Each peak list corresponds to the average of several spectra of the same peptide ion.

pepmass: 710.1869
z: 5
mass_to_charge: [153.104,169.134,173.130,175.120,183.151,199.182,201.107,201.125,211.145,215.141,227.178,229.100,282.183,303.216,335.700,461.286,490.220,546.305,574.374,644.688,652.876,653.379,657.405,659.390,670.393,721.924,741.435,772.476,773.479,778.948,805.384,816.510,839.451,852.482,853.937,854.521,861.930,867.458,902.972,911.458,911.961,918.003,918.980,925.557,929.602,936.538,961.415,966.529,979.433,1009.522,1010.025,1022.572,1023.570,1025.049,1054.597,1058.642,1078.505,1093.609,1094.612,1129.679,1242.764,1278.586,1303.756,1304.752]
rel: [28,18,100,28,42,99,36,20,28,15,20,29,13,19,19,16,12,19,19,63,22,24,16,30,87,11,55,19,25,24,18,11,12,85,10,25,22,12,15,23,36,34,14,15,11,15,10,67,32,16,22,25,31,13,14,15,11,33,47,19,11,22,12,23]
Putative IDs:
1. LIEEEALKEN(deam)TQEVHAIVPVPIASYLLNEKR - 85%
2. another sequence or form - 15%
Theoretical neutral mass: 3545.8981 Da | Backbone bonds with an ion: 9 of 30 | Organism: Escherichia coli | Residues whose order the peaks leave open: E3-V20, P21-I22, S24-Y25, N28-E29
Ions assigned:
ion	m/z
y1	175.120
a2	199.182
b2	227.178
int PIA	282.183
y2	303.216
y4	546.305
y5	659.390
y13-18^2	741.435
y6	772.476
y8	1022.572
y8 isotope	1023.570
y9	1093.609
y11	1303.756

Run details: The sample was prepared from Escherichia coli. Acquired with HCD fragmentation.